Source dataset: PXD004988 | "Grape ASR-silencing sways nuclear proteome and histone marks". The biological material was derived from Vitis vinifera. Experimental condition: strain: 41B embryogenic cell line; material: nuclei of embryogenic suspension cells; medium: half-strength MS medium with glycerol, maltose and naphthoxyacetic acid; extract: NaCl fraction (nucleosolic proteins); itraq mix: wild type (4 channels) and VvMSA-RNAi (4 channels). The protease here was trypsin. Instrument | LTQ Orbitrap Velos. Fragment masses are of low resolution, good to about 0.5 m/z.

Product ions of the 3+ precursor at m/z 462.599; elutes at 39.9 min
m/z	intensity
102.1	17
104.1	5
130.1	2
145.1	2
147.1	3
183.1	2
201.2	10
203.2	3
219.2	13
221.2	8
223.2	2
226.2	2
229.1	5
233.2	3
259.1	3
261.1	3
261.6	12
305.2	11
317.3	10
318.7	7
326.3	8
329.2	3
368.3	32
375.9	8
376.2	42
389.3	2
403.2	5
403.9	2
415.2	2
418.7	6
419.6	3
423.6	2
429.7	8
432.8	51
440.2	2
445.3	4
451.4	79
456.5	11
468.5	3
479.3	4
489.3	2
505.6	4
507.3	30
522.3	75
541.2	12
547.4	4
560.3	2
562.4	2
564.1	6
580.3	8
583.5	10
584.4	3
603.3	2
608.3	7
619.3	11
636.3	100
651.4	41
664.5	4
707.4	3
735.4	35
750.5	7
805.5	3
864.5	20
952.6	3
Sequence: [iTRAQ8plex]-AMEVEAK[iTRAQ8plex]
Probability correct: 98%
Formula: C46[13C]14H104N14[15N]2O18S
Calculated mass: 1384.7846 Da
Share of listed intensity explained: 66%
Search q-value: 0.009
Measured neutral mass: 1384.775 Da
Peak identities: 104.1 [imm(M)]; 226.2 [y1++]; 261.6 [y2++]; 368.3 [b4++]; 375.9 [y4++]; 432.8 [b5++]; 440.2 [y5++]; 451.4 [y1+]; 479.3 [a2+]; 489.3 [b2-H2O+]; 507.3 [b2+]; 522.3 [y2+]; 608.3 [a3+]; 619.3 [b3-NH3+]; 636.3 [b3+]; 651.4 [y3+]; 735.4 [b4+]; 750.5 [y4+]; 864.5 [b5+]